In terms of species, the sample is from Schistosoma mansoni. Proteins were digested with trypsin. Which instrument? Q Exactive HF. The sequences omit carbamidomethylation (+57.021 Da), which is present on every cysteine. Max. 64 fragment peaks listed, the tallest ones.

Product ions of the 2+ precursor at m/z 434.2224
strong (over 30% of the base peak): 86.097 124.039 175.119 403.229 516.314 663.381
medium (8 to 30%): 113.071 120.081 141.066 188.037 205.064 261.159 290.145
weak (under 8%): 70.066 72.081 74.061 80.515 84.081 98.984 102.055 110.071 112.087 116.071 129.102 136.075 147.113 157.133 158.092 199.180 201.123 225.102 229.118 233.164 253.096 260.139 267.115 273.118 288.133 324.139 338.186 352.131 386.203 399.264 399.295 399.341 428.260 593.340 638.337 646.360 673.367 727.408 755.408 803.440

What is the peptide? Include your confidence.
GM[+15.9949]FLIDR
Conf.: 0.99

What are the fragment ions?
175.119	y1+
290.145	y2+
403.229	y3+
516.314	y4+
663.381	y5+
205.064	b2+
352.131	b3+
158.092	y1-NH3+
273.118	y2-NH3+
386.203	y3-NH3+
646.360	y5-NH3+
141.066	b2-CH4SO+
288.133	b3-CH4SO+
324.139	a3+
201.123	int ID-CO
229.118	int ID
233.164	int FL-CO
261.159	int FL
86.097	L/I immonium
112.087	R-NH3 immonium
120.081	F immonium

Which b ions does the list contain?
b2 and b3.